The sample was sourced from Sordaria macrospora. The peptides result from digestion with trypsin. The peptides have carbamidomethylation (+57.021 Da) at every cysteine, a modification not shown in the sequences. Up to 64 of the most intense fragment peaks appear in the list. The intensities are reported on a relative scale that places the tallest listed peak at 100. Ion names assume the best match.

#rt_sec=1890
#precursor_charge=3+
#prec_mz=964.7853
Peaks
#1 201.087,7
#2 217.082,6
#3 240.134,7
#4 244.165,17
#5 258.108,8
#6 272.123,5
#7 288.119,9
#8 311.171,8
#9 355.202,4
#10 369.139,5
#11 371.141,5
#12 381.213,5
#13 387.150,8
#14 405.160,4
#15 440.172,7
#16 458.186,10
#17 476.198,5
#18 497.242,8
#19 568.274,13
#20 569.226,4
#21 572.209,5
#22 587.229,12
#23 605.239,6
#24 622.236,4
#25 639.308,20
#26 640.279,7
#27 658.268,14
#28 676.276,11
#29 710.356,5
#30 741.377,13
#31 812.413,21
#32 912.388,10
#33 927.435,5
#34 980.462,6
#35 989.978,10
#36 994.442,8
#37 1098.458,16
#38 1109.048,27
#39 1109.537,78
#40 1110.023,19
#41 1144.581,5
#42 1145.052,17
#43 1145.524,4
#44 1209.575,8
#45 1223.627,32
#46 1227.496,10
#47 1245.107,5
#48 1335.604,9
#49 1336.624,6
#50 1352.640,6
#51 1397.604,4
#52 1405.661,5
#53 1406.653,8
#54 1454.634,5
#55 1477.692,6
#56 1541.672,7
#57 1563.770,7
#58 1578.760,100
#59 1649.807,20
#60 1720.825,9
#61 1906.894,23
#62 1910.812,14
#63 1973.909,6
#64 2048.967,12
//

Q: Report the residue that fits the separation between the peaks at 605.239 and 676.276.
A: The residue matching the gap of 71.037 is alanine (A), residue mass 71.037.

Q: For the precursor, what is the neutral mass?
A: Taking the proton mass 1.00728 off the m/z and then multiplying by 3 gives 2891.334 Da.

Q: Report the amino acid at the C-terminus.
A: Lysine (K).

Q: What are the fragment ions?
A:
mz,ion
201.087,int(EA)
217.082,int(SE)
240.134,int(APA)
244.165,y2+
258.108,b3-H2O+
272.123,int(AEA)
288.119,int(SEA)
311.171,int(APAA)
355.202,y3-H2O+
387.150,b4-H2O+
405.160,b4+
458.186,b5-H2O+
476.198,b5+
587.229,b6-H2O+
605.239,b6+
658.268,b7-H2O+
676.276,b7+
741.377,y7+
812.413,y8+
927.435,y9+
980.462,y10-H2O+
1109.048,y23++
1109.537,y11-NH3+
1223.627,y12+
1352.640,y28++
1578.760,y15+
1649.807,y16+
1720.825,y17+
1906.894,y19+
2048.967,y21+

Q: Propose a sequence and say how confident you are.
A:
1. TSSEAEAPAAAGEAAPEEPKADAPAAEEPK (confident)